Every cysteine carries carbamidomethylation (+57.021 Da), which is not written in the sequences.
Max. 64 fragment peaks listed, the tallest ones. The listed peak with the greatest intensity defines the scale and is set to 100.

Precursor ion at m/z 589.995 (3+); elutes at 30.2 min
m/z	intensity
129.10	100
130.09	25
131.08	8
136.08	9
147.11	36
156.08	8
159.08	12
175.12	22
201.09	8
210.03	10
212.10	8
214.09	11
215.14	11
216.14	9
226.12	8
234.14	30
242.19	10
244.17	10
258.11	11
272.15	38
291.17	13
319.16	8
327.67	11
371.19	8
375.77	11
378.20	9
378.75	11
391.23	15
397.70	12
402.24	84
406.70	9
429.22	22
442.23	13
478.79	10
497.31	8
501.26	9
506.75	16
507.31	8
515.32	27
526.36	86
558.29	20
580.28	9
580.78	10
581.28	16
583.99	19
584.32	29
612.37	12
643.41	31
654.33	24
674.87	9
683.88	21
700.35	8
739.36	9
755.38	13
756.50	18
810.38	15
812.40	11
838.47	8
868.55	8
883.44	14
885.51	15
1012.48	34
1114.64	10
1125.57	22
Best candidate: TGRNPQTGAEIKIPASK
P(correct): 0.99
Also possible: none close
Modifications: none | Elemental formula: C75H130N24O25 | Theoretical neutral mass: 1766.9639 Da | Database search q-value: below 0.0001 | Stretches of unproven order: T1-G2, R3-N4, P5-Q6, P14-A15
Annotated peaks: 129.10 = y1-H2O, 130.09 = y1-NH3, 131.08 = a2, 147.11 = y1, 159.08 = b2, 201.09 = internal-AE, 212.10 = internal-NP, 216.14 = y2-H2O, 226.12 = internal-PQ, 234.14 = y2, 242.19 = internal-IK, 258.11 = internal-GAE, 319.16 = b6-NH3²⁺, 327.67 = b6²⁺, 371.19 = internal-GAEI, 378.20 = b7²⁺, 378.75 = y7²⁺, 397.70 = b8-H2O²⁺, 402.24 = y4, 406.70 = b8²⁺, 429.22 = b4, 442.23 = b9²⁺, 478.79 = y9²⁺, 497.31 = y5-H2O, 506.75 = b10²⁺, 507.31 = y10²⁺, 515.32 = y5, 583.99 = precursor-H2O³⁺, 584.32 = precursor-NH3³⁺, 643.41 = y6, 654.33 = b6, 674.87 = b13-H2O²⁺, 683.88 = b13²⁺, 755.38 = b7, 756.50 = y7, 812.40 = b8, 883.44 = b9, 1012.48 = b10, 1114.64 = y11, 1125.57 = b11

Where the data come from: Peptides were produced with trypsin as the protease. Mass spectrometer: Q Exactive HF-X. Fragmentation method: HCD.